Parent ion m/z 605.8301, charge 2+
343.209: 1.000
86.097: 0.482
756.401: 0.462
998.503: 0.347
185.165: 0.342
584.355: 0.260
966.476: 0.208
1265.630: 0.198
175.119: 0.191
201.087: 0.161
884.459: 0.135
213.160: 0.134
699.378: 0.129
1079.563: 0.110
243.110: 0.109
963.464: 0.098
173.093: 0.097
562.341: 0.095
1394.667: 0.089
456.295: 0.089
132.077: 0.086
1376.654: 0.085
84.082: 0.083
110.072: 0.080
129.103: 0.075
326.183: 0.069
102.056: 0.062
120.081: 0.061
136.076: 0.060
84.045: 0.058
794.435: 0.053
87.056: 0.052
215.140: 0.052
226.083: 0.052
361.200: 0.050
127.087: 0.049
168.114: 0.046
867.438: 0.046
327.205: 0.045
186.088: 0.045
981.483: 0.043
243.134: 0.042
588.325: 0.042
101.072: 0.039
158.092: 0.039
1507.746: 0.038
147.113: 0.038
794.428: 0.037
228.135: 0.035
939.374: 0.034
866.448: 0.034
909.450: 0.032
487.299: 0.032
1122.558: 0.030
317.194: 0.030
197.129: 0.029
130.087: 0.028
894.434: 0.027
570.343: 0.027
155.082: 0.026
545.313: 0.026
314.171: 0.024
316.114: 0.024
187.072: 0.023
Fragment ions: imm. Q-NH3 = 84.045; imm. L/I = 86.097; imm. N = 87.056; imm. Q = 101.072; y1-NH3 = 158.092; y1 = 175.119; a2 = 185.165; internal-QG = 186.088; b2 = 213.160; internal-IN = 228.135; internal-NQ = 243.110; y3-NH3 = 326.183; b3 = 327.205; y3 = 343.209; y4 = 456.295; y6 = 584.355; y7 = 699.378; y8 = 756.401; y9-H2O = 866.448; y9-NH3 = 867.438; y9 = 884.459; y10-NH3 = 981.483; y10 = 998.503
Putative peptide: VINQGDGAIPAR
Confidence: firm, 99%
Modified residues: none | Error: -0.8 ppm | Cleavages seen: 8 of 11 | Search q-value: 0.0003 | Observed mass: 1209.646 Da | Residues the ladder does not order: V1-I2, G7-A8, P10-A11

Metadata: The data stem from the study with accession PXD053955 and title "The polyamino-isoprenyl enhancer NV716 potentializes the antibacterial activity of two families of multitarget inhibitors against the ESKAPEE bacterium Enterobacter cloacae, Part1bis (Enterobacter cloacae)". The sample was obtained from Enterobacter cloacae. Sample details: strain: ATCC 23355; material: cell lysate; extract: streptavidin enrichment of click-labelled proteins. Proteolysis: trypsin. Instrument = Q Exactive Plus. Where isotope peaks gave a fragment's charge, it was converted to its singly charged m/z.